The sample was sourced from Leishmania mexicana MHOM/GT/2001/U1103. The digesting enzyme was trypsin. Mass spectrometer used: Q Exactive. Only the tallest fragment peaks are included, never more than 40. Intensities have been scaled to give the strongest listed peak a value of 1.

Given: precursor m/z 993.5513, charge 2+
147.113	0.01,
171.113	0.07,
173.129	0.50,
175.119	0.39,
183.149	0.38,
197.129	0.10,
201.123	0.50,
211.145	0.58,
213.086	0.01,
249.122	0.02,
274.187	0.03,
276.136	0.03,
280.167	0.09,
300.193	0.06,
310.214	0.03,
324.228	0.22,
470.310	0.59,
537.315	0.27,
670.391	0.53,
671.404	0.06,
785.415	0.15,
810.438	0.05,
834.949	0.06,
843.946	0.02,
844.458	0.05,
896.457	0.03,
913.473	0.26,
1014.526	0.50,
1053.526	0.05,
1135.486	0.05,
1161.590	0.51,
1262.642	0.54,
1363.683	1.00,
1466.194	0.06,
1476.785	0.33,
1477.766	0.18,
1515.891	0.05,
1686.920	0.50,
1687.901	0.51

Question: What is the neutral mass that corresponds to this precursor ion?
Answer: 1985.088 Da, where the mass equals 2 times (m/z − 1.00728).

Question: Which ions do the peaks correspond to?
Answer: a2 = 173.129, y1 = 175.119, int. PL-28 = 183.149, int. VP = 197.129, b2 = 201.123, int. PL = 211.145, int. TF = 249.122, y2 = 274.187, b3 = 300.193, int. IVP = 310.214, int. PLL = 324.228, y4 = 470.310, y6 = 670.391, y7 = 785.415, y15-18^2+ = 834.949, y15^2+ = 843.946, y8-17 = 896.457, y8 = 913.473, y9 = 1014.526, y10 = 1161.590, y11 = 1262.642, y12 = 1363.683, y13 = 1476.785, y15 = 1686.920

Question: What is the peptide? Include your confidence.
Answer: SIVPLLTTFTQDAEPVVR, probability 0.99

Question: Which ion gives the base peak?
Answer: The peak at m/z 1363.683 is the ion y12, which here means the last 12 residues (TTFTQDAEPVVR), charge 1+.

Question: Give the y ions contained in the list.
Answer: y1, y2, y4, y6, y7, y8, y9, y10, y11, y12, y13 and y15.

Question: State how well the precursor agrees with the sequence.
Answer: +2.4 ppm, based on a calculated m/z of 993.5489.